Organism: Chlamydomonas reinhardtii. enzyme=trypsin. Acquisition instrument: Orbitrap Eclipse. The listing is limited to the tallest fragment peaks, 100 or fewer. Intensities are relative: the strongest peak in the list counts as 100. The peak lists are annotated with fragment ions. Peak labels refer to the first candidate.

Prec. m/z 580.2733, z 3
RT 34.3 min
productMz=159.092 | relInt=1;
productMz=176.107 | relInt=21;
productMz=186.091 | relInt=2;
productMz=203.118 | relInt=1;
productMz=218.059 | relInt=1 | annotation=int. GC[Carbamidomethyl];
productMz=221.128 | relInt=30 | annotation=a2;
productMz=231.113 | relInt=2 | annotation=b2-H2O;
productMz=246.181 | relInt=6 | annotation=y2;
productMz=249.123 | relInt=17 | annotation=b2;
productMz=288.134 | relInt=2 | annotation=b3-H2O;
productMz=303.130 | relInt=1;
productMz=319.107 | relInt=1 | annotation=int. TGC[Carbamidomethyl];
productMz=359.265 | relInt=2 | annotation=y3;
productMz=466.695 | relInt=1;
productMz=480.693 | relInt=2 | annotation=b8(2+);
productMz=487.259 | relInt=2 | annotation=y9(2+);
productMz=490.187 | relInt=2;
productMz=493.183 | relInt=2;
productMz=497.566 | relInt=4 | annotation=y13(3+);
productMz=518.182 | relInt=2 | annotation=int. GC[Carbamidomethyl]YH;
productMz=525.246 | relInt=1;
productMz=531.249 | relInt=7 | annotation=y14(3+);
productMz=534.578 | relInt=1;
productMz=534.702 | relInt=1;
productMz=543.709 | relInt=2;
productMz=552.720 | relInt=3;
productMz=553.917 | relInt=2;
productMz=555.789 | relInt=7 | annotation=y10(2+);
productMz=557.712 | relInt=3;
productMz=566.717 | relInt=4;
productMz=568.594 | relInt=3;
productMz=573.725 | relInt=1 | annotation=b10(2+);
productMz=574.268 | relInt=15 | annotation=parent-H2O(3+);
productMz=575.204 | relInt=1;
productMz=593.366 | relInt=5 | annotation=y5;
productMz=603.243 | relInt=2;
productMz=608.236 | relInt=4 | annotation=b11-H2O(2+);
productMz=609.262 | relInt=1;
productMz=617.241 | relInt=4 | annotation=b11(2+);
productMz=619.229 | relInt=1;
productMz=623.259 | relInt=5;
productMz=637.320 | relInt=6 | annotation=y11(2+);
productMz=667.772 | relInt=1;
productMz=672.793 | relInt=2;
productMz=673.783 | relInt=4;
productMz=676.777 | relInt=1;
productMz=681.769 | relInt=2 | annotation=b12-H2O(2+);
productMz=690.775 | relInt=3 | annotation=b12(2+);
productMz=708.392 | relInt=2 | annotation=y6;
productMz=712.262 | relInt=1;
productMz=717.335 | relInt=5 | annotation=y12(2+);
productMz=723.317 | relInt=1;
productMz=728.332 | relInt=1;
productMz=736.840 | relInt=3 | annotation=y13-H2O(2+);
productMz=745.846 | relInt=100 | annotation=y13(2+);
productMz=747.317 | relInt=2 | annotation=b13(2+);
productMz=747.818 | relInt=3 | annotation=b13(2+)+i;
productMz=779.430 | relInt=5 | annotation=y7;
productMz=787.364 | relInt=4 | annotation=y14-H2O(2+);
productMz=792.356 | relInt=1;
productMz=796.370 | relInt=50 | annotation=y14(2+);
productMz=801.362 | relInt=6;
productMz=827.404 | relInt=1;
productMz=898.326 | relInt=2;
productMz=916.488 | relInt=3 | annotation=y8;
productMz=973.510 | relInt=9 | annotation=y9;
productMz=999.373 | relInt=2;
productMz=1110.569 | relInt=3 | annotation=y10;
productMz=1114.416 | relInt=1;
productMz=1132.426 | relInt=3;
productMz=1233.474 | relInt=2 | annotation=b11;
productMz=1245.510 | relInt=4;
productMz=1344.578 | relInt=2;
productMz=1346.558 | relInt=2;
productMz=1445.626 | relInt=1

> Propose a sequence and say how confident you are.
1. FTGC[Carbamidomethyl]YHGHADSFLVK (99%)